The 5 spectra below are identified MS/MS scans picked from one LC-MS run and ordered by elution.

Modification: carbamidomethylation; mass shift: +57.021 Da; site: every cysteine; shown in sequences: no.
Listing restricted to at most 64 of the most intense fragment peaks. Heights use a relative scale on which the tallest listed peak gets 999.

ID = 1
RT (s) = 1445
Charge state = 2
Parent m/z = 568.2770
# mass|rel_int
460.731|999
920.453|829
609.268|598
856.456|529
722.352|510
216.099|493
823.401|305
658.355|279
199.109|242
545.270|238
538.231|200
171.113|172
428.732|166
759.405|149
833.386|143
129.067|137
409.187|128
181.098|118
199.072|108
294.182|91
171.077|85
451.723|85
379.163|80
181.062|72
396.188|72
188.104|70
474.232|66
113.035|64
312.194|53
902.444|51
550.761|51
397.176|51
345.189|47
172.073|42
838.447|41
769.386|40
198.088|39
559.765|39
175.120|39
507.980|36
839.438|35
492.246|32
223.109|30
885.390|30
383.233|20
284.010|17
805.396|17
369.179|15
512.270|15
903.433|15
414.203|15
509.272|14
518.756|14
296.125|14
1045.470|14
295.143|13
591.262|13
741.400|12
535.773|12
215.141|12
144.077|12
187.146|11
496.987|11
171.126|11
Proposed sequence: TNPTLAESM[Oxidation]R
Reliability: very high
Assignments: internal-PT-CO at 171.113, y1 at 175.120, internal-PT-H2O at 181.098, internal-TL-CO at 187.146, a2 at 188.104, b2-H2O at 198.088, b2-NH3 at 199.072, internal-PT at 199.109, internal-TL at 215.141, b2 at 216.099, internal-PTL-H2O at 294.182, b3-H2O at 295.143, b3-NH3 at 296.125, internal-PTL at 312.194, y3-CH4SO at 345.189, internal-PTLA at 383.233, b4-H2O at 396.188, b4-NH3 at 397.176, y3 at 409.187, b4 at 414.203, y8-CH4SO++ at 428.732, y8-H2O++ at 451.723, y8++ at 460.731, y4-CH4SO at 474.232, b5-H2O at 509.272, internal-PTLAE at 512.270, y4 at 538.231, y5-CH4SO at 545.270, precursor-NH3++ at 559.765, y5-H2O at 591.262, y5 at 609.268, y6-CH4SO at 658.355, y6 at 722.352, y7-CH4SO at 759.405, y7-H2O at 805.396, y7 at 823.401, y8-CH4SO at 856.456, y8-H2O at 902.444, y8-NH3 at 903.433, y8 at 920.453

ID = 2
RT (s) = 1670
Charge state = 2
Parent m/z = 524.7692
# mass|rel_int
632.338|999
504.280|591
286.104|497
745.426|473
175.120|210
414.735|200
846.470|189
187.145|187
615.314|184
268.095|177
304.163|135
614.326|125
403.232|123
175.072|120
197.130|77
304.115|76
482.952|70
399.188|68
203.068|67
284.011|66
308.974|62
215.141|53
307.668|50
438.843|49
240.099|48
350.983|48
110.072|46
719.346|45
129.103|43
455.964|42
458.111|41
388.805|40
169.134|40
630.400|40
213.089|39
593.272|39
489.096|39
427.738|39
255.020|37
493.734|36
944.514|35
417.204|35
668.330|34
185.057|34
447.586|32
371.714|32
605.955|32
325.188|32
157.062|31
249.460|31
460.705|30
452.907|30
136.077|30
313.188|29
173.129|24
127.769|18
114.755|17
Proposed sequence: DSTLQTVER
Reliability: very high
Assignments: a2 at 175.072, y1 at 175.120, b2-H2O at 185.057, internal-TL-CO at 187.145, internal-TL-H2O at 197.130, b2 at 203.068, internal-TL at 215.141, b3-H2O at 286.104, b3 at 304.115, y2 at 304.163, y5-H2O++ at 307.668, b4-H2O at 399.188, y3 at 403.232, y7-H2O++ at 414.735, b4 at 417.204, y4 at 504.280, y5-H2O at 614.326, y5-NH3 at 615.314, y5 at 632.338, y6 at 745.426, y7 at 846.470

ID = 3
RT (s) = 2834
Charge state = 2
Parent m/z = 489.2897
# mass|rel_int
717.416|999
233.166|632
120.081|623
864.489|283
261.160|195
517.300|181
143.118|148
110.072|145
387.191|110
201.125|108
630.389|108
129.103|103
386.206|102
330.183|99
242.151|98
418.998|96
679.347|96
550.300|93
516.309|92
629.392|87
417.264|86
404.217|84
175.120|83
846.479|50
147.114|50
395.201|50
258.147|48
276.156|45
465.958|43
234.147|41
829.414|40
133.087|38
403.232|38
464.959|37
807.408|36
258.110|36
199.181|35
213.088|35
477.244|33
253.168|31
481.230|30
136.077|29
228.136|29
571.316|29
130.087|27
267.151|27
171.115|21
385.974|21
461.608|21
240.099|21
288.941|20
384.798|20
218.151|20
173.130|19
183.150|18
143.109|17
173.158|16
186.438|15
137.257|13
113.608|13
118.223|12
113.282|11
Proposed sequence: IFSLIQEK
Reliability: very high
Assignments: immonium F at 120.081, y1-H2O at 129.103, y1-NH3 at 130.087, y1 at 147.114, internal-SL-CO at 173.130, internal-SL at 201.125, a2 at 233.166, internal-QE-H2O at 240.099, internal-IQ at 242.151, internal-QE at 258.110, y2-H2O at 258.147, b2 at 261.160, y2 at 276.156, b3-H2O at 330.183, y3-H2O at 386.206, y3-NH3 at 387.191, y3 at 404.217, y4 at 517.300, y5 at 630.389, y6 at 717.416, y7-H2O at 846.479, y7 at 864.489

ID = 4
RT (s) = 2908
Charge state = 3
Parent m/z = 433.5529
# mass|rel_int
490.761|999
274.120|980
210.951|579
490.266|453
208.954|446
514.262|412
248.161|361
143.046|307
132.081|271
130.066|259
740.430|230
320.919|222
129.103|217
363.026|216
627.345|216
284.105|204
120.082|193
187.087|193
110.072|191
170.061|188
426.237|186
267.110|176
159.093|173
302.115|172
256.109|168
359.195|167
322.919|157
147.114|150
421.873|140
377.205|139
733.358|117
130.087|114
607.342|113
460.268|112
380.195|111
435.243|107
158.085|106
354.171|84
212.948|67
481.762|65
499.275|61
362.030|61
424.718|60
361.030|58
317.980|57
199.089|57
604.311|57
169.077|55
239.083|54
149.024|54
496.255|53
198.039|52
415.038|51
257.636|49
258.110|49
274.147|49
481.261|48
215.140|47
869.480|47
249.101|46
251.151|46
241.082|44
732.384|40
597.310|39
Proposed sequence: N[Deamidated]WQELLHETK
Reliability: very high
Assignments: immonium H at 110.072, y1-H2O at 129.103, y1-NH3 at 130.087, y1 at 147.114, immonium W at 159.093, y2 at 248.161, internal-HE-H2O at 249.101, internal-LH at 251.151, y4++ at 257.636, internal-QE at 258.110, internal-HE at 267.110, a2 at 274.120, b2-H2O at 284.105, b2 at 302.115, y3-H2O at 359.195, y3 at 377.205, internal-LHE at 380.195, y7-H2O++ at 426.237, y7++ at 435.243, y8-H2O++ at 490.266, y8-NH3++ at 490.761, y4-H2O at 496.255, y8++ at 499.275, y4 at 514.262, y5 at 627.345, y6 at 740.430, y7 at 869.480

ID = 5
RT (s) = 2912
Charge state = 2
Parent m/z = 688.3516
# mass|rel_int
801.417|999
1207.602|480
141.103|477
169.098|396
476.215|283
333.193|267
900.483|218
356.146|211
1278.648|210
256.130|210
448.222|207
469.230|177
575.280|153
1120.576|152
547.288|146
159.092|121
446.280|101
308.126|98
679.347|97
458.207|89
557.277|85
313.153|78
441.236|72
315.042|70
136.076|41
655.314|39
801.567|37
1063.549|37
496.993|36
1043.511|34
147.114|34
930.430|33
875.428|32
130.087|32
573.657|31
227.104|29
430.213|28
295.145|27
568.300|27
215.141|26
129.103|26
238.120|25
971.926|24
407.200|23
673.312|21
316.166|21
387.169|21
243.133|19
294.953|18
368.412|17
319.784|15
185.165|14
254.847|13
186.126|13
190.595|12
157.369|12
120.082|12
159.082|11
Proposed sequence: PASGYVPEEIWK
Reliability: very high
Assignments: y1-H2O at 129.103, y1-NH3 at 130.087, immonium Y at 136.076, a2 at 141.103, y1 at 147.114, immonium W at 159.092, b2 at 169.098, internal-EI-CO at 215.141, internal-PE at 227.104, b3-H2O at 238.120, internal-EI at 243.133, b3 at 256.130, b4-H2O at 295.145, internal-SGY at 308.126, b4 at 313.153, y2-NH3 at 316.166, y2 at 333.193, internal-PEE at 356.146, y3 at 446.280, a5 at 448.222, b5-H2O at 458.207, internal-PEEI at 469.230, b5 at 476.215, a6 at 547.288, b6-H2O at 557.277, b6 at 575.280, internal-PEEIW at 655.314, precursor-H2O++ at 679.347, y6 at 801.417, y7 at 900.483, b9 at 930.430, b10 at 1043.511, y8 at 1063.549, y9 at 1120.576, y10 at 1207.602, y11 at 1278.648

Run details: This sample is of Homo sapiens origin. The proteins were cleaved with trypsin. Fragmented by HCD.